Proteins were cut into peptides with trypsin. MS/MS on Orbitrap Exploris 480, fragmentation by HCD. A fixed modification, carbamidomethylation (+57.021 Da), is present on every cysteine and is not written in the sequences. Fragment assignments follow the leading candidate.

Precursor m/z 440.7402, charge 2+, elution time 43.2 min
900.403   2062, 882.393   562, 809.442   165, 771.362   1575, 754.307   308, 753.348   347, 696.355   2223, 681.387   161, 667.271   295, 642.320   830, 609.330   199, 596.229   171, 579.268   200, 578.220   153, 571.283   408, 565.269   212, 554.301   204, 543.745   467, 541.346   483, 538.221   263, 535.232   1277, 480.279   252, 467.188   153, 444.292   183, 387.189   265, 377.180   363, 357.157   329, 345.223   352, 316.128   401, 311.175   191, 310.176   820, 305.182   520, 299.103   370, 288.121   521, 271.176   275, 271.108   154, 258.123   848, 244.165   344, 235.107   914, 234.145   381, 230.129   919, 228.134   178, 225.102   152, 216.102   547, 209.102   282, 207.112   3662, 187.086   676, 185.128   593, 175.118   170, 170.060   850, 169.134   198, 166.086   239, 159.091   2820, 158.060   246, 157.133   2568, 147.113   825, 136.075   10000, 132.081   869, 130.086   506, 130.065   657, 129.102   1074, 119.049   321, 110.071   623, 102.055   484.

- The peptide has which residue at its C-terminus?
  Lysine (K)

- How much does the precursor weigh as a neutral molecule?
  Applying (m/z − 1.00728) × 2 yields 879.466 Da.

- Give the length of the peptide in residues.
  8 residues.

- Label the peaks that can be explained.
  * 136.075 = Imm-Y
* 157.133 = a(2)+
* 696.355 = y(6)+
* 129.102 = y(1)-H2O+
* 147.113 = y(1)+
* 310.176 = y(2)+
* 185.128 = b(2)+
* 288.121 = internal-SEA
* 130.086 = y(1)-NH3+
* 102.055 = Imm-E
* 244.165 = a(3)+
* 387.189 = internal-SEAV
* 480.279 = y(4)+
* 809.442 = y(7)+

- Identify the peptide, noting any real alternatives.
  1. ALSEAVYK | confident
Probably mixed in: YAWEEAEHASK, 3+, precursor 440.87. Ions: y(2)+ 234.145, b(2)+ 235.107, y(3)+ 305.182, y(5)+ 571.283, y(6)+ 642.320, y(7)+ 771.362, y(8)+ 900.403